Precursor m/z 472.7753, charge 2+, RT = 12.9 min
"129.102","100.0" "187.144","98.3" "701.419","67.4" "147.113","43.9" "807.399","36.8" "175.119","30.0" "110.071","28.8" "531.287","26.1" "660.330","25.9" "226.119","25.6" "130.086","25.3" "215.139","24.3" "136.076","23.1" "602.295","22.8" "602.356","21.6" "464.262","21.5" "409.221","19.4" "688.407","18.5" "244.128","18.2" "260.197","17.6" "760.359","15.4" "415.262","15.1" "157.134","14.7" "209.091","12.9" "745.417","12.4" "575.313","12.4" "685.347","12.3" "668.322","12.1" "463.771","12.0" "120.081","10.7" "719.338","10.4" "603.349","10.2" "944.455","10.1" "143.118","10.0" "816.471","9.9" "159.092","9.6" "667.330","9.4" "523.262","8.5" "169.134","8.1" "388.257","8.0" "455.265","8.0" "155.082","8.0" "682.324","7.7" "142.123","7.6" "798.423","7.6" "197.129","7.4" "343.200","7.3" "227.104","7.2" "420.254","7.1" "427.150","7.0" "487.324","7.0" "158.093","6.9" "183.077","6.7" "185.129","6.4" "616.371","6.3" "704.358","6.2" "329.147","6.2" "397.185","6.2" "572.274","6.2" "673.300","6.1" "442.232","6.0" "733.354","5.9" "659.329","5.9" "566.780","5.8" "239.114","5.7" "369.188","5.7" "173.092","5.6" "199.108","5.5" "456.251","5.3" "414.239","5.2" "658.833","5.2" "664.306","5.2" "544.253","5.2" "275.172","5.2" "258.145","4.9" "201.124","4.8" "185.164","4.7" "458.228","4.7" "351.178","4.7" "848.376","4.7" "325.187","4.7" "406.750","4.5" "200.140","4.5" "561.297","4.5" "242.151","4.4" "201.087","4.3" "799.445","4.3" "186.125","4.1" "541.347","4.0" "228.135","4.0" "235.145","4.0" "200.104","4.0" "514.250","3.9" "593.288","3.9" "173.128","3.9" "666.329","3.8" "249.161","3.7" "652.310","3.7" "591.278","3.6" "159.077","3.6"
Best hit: DKVDNILK
Conf.: very strong, 99%
Theoretical neutral mass: 943.5338 Da
Precursor mass error: +2.3 ppm
Precursor neutral mass: 943.536 Da
Order taken from the database: none
Annotated peaks: 129.102 y1-H2O, 130.086 y1-NH3, 147.113 y1, 226.119 b2-H2O, 227.104 b2-NH3, 244.128 b2, 260.197 y2, 325.187 b3-H2O, 329.147 internal VDN, 343.200 b3, 406.750 y7-NH3 2+, 415.262 y7 2+, 442.232 internal VDNI, 458.228 b4, 463.771 p-H2O 2+, 464.262 p-NH3 2+, 487.324 y4, 572.274 b5, 602.356 y5, 667.330 b6-H2O, 668.322 b6-NH3, 685.347 b6, 701.419 y6, 798.423 b7

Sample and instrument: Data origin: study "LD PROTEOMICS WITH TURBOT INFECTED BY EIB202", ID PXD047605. Organism(s): Scophthalmus maximus. Recorded for this sample: material: liver lipid droplets; time: 48 hours post-injection; treatment: PBS injection (control). Digestion of the proteins employed trypsin. Instrument = Q Exactive HF; fragmentation = HCD.